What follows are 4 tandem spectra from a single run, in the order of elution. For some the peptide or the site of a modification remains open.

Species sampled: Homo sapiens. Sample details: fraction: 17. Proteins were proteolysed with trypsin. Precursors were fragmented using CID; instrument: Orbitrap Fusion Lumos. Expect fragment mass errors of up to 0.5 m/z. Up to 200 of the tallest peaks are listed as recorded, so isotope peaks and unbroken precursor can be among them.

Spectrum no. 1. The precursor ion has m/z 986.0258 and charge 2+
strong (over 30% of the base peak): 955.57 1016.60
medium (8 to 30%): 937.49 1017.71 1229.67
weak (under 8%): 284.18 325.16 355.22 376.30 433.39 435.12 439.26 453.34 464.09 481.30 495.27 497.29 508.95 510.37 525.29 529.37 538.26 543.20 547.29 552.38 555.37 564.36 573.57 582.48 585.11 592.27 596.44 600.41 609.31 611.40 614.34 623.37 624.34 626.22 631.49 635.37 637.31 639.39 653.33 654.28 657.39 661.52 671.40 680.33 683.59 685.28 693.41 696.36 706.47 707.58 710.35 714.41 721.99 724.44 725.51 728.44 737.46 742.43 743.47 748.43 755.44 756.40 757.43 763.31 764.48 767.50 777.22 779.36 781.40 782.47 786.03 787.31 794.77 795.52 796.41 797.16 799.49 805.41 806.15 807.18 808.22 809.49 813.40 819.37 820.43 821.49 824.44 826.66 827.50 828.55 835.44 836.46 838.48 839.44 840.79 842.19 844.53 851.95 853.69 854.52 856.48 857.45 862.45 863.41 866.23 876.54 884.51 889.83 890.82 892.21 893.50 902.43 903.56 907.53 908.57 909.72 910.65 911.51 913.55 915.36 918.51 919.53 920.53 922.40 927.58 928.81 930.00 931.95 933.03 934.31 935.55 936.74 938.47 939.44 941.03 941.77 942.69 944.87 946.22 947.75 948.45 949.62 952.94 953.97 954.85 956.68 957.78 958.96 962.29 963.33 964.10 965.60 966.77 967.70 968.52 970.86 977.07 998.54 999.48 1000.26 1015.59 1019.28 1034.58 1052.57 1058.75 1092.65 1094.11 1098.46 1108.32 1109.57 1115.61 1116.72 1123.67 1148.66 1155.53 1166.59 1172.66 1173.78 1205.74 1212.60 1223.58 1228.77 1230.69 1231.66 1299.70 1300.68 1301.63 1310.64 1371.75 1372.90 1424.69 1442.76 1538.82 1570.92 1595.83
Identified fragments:
| m/z | ion |
|---|---|
| 1016.60 | y9 |
| 955.57 | b11 |
| 937.49 | b11-H2O |
| 1229.67 | y12 |
| 1017.71 | y9 isotope |
| 856.48 | b10 |
| 1300.68 | y13 |
| 1172.66 | y11 |
| 956.68 | b11 isotope |
| 919.53 | y8 |
| 742.43 | b8 |
| 838.48 | b10-H2O |
| 1115.61 | y10 |
| 927.58 | a11 |
| 724.44 | b8-H2O |
| 1371.75 | y14 |
| 999.48 | y9-NH3 |
| 799.49 | b9 |
| 781.40 | b9-H2O |
| 920.53 | y8 isotope |
| 1301.63 | y13 isotope |
| 1230.69 | y12 isotope |
| 1173.78 | y11 isotope |
| 725.51 | b8-H2O isotope |
| 743.47 | b8 isotope |
| 1116.72 | y10 isotope |
| 857.45 | b10 isotope |
| 1372.90 | y14 isotope |
ID: TSIVQAAAGGVPGGGSNNGK[TMT6plex]
Confidence: 99%
Alternative assignments: -
Chemical formula: C79[13C]4H140N25[15N]O29 | Monoisotopic mass: 1970.0384 Da | Backbone bonds with an ion: 7 of 19 | Stretches of unproven order: T1-A6, G13-K20

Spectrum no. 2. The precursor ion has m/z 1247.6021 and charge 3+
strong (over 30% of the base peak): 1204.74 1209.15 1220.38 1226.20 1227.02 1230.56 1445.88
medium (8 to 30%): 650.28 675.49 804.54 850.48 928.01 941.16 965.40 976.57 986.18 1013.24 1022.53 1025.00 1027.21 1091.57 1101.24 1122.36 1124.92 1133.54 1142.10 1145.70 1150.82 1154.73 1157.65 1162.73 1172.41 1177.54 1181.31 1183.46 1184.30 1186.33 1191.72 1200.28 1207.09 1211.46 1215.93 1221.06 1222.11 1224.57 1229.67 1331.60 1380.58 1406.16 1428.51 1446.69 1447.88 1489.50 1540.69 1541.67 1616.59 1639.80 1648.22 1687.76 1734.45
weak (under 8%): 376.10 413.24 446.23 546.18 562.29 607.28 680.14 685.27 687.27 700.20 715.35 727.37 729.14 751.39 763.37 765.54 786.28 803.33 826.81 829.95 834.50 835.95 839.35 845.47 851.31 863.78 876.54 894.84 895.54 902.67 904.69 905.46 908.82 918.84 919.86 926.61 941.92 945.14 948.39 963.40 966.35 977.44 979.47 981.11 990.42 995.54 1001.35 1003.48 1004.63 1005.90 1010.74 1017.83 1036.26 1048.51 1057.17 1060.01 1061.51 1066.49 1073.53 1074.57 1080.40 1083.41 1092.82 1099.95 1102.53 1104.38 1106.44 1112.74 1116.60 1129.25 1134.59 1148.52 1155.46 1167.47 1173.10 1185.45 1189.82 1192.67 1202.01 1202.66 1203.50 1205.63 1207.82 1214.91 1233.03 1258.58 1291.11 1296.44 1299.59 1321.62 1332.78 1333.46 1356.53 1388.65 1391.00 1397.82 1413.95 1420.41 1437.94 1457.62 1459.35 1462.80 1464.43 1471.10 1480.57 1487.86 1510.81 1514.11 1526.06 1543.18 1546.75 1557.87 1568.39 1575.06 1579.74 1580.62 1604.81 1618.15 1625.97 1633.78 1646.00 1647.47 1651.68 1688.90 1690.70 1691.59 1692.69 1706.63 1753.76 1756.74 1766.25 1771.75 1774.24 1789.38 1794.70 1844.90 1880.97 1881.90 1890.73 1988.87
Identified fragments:
| m/z | ion |
|---|---|
| 1445.88 | b21++ |
| 850.48 | y5 |
| 1540.69 | y11 |
| 1687.76 | y12 |
| 976.57 | b13++ |
| 965.40 | y6 |
| 1027.21 | b14++ |
| 1380.58 | y10 |
| 650.28 | y3 |
| 1648.22 | y24++ |
| 1331.60 | b19++ |
| 1091.57 | b15-H2O++ |
| 1541.67 | y11 isotope |
| 1489.50 | b22++ |
| 941.16 | b12++ |
| 1604.81 | b10 |
| 966.35 | y6 isotope |
| 1688.90 | y12 isotope |
| 446.23 | b2 |
| 763.37 | y4 |
| 894.84 | y13++ |
| 851.31 | y5 isotope |
| 1880.97 | b12 |
| 1988.87 | y15 |
ID: [TMT6plex]-TDTK[TMT6plex]PVQMMNM[Oxidation]EATFC[Carbamidomethyl]MGNIDSINC[Carbamidomethyl]K[TMT6plex] with an M+1 precursor
Confidence: 55%
Alternative assignments: [TMT6plex]-TDTK[TMT6plex]PVQMM[Oxidation]NMEATFC[Carbamidomethyl]MGNIDSINC[Carbamidomethyl]K[TMT6plex] with an M+1 precursor (25%); [TMT6plex]-TDTK[TMT6plex]PVQM[Oxidation]MNMEATFC[Carbamidomethyl]MGNIDSINC[Carbamidomethyl]K[TMT6plex] with an M+1 precursor (15%)
The site of the modification is ambiguous.

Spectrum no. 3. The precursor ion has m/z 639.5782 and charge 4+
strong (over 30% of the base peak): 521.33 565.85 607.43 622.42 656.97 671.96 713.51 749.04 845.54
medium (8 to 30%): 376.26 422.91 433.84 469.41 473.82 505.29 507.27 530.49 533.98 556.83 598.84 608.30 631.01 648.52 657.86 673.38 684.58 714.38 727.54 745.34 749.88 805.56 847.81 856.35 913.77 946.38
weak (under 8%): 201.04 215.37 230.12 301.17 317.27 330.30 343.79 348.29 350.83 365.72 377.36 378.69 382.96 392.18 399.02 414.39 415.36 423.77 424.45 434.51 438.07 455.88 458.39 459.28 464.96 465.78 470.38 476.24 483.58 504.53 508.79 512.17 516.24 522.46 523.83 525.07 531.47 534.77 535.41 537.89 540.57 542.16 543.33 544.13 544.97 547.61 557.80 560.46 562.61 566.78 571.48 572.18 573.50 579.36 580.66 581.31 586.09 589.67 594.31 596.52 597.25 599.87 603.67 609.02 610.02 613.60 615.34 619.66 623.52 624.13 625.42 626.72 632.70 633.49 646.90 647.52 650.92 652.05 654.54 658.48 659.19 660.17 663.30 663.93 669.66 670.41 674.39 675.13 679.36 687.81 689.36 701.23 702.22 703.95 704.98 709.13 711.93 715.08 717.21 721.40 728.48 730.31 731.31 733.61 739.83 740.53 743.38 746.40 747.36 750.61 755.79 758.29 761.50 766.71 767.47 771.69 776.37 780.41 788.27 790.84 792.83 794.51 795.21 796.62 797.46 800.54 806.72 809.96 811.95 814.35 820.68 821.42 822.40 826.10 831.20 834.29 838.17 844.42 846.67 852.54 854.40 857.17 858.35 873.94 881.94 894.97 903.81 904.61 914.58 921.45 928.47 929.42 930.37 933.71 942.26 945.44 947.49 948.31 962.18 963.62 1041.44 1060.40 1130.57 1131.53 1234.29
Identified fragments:
| m/z | ion |
|---|---|
| 749.04 | y11++ |
| 656.97 | y9++ |
| 565.85 | b9++ |
| 607.43 | y8++ |
| 713.51 | y10++ |
| 671.96 | b11++ |
| 622.42 | b10++ |
| 845.54 | b6 |
| 856.35 | b14++ or y13++ |
| 530.49 | b8++ |
| 533.98 | y7++ |
| 473.82 | b7++ |
| 805.56 | y12++ |
| 422.91 | y5++ |
| 376.26 | y1 |
| 946.38 | b7 |
| 556.83 | b9-H2O++ |
| 505.29 | y2 |
| 913.77 | y14++ |
| 745.34 | b12++ |
| 947.49 | b7 isotope |
| 1130.57 | b9 |
| 377.36 | y1 isotope |
| 846.67 | b6 isotope |
| 844.42 | y5 |
| 301.17 | b1 |
| 1131.53 | b9 isotope |
ID: [TMT6plex]-AEDNADTLALVFEAPNQEK[TMT6plex] plus a sodium ion in place of a proton (+21.982 Da), site not determined
Confidence: 90%
Alternative assignments: -

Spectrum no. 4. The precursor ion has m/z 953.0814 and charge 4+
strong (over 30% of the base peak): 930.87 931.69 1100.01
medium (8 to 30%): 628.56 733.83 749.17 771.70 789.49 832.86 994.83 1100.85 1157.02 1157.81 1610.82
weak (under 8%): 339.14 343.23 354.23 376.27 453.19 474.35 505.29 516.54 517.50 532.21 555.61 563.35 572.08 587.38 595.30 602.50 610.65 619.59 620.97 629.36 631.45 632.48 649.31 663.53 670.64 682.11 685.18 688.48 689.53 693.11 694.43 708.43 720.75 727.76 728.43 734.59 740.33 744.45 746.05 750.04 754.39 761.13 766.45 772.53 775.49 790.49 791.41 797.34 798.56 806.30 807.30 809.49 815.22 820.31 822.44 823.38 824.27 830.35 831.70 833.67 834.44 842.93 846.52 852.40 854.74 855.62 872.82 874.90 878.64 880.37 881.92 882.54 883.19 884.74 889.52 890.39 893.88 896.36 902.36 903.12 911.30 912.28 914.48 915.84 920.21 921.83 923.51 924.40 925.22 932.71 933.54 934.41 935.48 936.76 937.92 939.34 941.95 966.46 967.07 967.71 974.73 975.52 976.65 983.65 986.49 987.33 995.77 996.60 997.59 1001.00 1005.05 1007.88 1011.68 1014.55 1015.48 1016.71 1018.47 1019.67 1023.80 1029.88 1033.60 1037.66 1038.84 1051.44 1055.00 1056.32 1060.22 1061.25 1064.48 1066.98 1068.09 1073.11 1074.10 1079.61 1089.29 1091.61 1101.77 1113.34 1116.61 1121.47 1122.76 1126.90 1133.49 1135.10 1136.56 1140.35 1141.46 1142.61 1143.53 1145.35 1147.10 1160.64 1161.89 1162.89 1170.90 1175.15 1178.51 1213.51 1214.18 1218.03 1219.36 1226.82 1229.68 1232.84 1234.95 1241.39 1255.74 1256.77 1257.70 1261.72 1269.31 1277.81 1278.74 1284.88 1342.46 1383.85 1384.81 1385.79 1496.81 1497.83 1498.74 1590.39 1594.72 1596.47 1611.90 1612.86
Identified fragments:
| m/z | ion |
|---|---|
| 930.87 | y14++ |
| 1100.01 | y17++ |
| 749.17 | b11++ |
| 832.86 | y12++ |
| 733.83 | y17+++ |
| 789.49 | b5 |
| 628.56 | b9++ |
| 994.83 | y15++ |
| 771.70 | b5-H2O or y18+++ |
| 790.49 | b5 isotope |
| 1255.74 | b9 |
| 631.45 | y4 |
| 1051.44 | y16++ |
| 1256.77 | b9 isotope |
| 688.48 | b4 |
| 1496.81 | b11 |
| 1277.81 | y20++ |
| 1142.61 | b8 |
| 632.48 | y4 isotope |
| 689.53 | b4 isotope |
ID: [TMT6plex]-IMLTTPQQIQLN[Deamidated]PLQPVPVVK[TMT6plex]PAVLPGTK[TMT6plex]
Confidence: 30%
Alternative assignments: [TMT6plex]-IMLTTPQQIQLNPLQPVPVVK[TMT6plex]PAVLPGTK[TMT6plex] with an M+1 precursor (30%); [TMT6plex]-IMLTTPQQIQ[Deamidated]LNPLQPVPVVK[TMT6plex]PAVLPGTK[TMT6plex] (25%); [TMT6plex]-IMLTTPQQIQLNPLQ[Deamidated]PVPVVK[TMT6plex]PAVLPGTK[TMT6plex] (10%)